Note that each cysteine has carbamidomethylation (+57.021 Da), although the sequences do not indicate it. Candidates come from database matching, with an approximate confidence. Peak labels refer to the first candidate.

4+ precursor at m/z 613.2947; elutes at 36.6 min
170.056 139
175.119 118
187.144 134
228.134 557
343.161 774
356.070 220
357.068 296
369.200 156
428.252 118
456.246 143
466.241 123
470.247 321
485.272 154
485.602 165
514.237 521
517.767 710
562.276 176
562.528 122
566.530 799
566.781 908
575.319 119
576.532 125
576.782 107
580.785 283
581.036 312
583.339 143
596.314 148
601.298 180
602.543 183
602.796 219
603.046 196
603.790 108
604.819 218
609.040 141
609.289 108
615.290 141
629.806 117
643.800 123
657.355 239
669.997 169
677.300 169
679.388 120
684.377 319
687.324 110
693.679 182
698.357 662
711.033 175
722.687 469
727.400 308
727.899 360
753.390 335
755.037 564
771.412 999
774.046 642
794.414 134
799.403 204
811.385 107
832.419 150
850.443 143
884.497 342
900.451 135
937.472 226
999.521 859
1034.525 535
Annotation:
* 575.319 = y5
* 850.443 = y7 +FQ
* 937.472 = y8 +S
* 1034.525 = y9 +P
* 517.767 = y9²⁺
* 900.451 = y15²⁺
* 669.997 = y17³⁺ +HA
* 693.679 = y18³⁺ +A
* 722.687 = y19³⁺ +S
* 755.037 = y20³⁺ +P
* 566.530 = y20⁴⁺
* 774.046 = y21³⁺ +G
* 580.785 = y21⁴⁺
* 170.056 = b2-H2O
* 609.040 = precursor-NH3⁴⁺
* 566.781 = y20⁴⁺ M+1
* 581.036 = y21⁴⁺ M+1
* 609.289 = precursor-NH3⁴⁺ M+1
Peptide: (+43.01)-SGPSAHAHLYSQHPSFQTQQAK
Confidence in the match: probable
Also possible: n/a
Modifications: carbamylation on the N-terminus; Chemical formula: C106H156N34O34; Monoisotopic mass: 2449.1523 Da; Precursor error: -1.1 ppm; Intensity explained: 36%; Backbone bonds with an ion: 10 of 21; Stretches of unproven order: H6-A7, H8-H13, F16-Q17, T18-K22

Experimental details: Sample organism: Homo sapiens. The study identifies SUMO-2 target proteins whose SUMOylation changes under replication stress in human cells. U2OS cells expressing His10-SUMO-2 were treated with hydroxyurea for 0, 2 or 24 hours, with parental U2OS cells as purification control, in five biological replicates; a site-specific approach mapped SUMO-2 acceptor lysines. Enzyme: trypsin. MS/MS fragmentation: HCD.